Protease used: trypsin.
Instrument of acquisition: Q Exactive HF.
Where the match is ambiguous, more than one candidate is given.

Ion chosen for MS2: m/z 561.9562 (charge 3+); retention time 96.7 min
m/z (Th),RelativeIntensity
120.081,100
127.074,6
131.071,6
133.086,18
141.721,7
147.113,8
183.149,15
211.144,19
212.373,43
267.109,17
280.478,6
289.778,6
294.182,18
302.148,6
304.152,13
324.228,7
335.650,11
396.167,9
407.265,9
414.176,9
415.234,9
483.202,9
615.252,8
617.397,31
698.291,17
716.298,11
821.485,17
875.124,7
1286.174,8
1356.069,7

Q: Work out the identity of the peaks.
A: [(147.113, "y1 +K"), (294.182, "y2 +F"), (407.265, "y3 +I"), (617.397, "y5 +PI"), (821.485, "y7 +GF"), (267.109, "b2 +HE"), (414.176, "b3 +F"), (615.252, "b5 +SN"), (716.298, "b6 +T"), (396.167, "b3-H2O"), (483.202, "b4-H2O"), (698.291, "b6-H2O"), (183.149, "int(PI-CO)"), (211.144, "int(PI)"), (302.148, "int(GFP)"), (324.228, "int(PII)"), (415.234, "int(GFPI)"), (120.081, "Imm-F")]

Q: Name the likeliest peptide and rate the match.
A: {"HEFSNTFGFPIIFK": "very strong"}

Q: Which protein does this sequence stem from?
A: Pyruvate carboxylase, mitochondrial (Pc, Q05920), residues 181 to 194 (other genes whose proteins hold it: 1).

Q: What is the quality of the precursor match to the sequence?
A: Theoretical m/z = 561.9558, thus error = +0.6 ppm.

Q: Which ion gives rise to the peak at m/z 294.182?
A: At m/z 294.182: y2, corresponding to the last 2 residues (FK), charge 1+.